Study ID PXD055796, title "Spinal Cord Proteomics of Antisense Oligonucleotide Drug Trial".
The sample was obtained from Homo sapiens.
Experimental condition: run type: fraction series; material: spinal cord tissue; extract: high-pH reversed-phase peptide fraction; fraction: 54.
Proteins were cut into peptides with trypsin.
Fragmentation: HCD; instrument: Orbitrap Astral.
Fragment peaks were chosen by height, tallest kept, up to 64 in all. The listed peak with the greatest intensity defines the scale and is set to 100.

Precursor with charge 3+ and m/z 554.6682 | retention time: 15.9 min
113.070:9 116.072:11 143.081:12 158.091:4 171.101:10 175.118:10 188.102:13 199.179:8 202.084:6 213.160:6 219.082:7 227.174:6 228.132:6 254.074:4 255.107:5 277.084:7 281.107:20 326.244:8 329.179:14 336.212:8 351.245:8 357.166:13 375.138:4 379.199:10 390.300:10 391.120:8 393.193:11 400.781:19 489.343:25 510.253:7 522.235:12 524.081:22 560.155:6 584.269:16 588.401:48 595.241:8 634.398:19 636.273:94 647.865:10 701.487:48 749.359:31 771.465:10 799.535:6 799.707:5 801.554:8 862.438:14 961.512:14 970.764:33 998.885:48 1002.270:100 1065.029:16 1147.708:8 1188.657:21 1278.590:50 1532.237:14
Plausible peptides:
1. (+304.21)-IAVLVLLNEMSR [almost certain]
PTMs: a TMTpro tag on the N-terminus
Elemental formula: C68[13C]7H133N17[15N]2O20S
Error: -2.6 ppm
Share of listed intensity explained: 35%
Bond coverage: 9 of 11
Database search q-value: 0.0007
Species: Homo sapiens
Measured neutral mass: 1660.983 Da
Annotation:
636.273 → y5
701.487 → b4
588.401 → b3
749.359 → y6
489.343 → b2
862.438 → y7
961.512 → y8
522.235 → y4
393.193 → y3
175.118 → y1
390.300 → a1
326.244 → int LVL
158.091 → y1-NH3